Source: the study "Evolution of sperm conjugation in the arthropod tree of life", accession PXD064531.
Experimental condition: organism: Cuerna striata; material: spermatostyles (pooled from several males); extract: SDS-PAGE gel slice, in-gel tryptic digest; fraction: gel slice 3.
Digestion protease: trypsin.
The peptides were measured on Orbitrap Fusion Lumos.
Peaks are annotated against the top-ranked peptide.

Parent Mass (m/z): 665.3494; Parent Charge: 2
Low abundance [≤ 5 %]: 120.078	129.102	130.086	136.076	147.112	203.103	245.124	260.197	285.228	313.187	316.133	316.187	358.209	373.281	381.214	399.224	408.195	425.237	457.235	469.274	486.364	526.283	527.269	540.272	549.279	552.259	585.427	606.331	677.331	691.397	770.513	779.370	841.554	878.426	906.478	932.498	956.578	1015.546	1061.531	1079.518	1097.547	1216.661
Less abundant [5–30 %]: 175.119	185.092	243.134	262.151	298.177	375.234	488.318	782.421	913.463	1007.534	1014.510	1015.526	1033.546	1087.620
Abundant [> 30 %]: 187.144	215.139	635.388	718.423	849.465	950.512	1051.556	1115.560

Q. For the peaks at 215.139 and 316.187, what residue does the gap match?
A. The spacing of 101.048 matches threonine (T), whose residue mass is 101.048.

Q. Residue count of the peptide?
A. Residues: 11.

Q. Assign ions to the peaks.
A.
* 175.119 = y1
* 262.151 = y2
* 375.234 = y3
* 488.318 = y4
* 635.388 = y5
* 782.421 = y6
* 913.463 = y7
* 457.235 = y7^2
* 1014.510 = y8
* 1115.560 = y9
* 215.139 = b2
* 316.187 = b3
* 245.124 = y2-NH3
* 358.209 = y3-NH3
* 718.423 = y6-CH4SO
* 849.465 = y7-CH4SO
* 425.237 = y7-CH4SO^2
* 950.512 = y8-CH4SO
* 1051.556 = y9-CH4SO
* 1097.547 = y9-H2O
* 549.279 = y9-H2O^2
* 298.177 = b3-H2O
* 399.224 = b4-H2O
* 187.144 = a2
* 185.092 = internal-TT-H2O
* 203.103 = internal-TT
* 408.195 = internal-M(ox)FI

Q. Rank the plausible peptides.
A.
  TLTTMM(ox)FILSR	near certain, 98%

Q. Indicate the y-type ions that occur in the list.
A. y1, y2, y3, y4, y5, y6, y7, y8 and y9.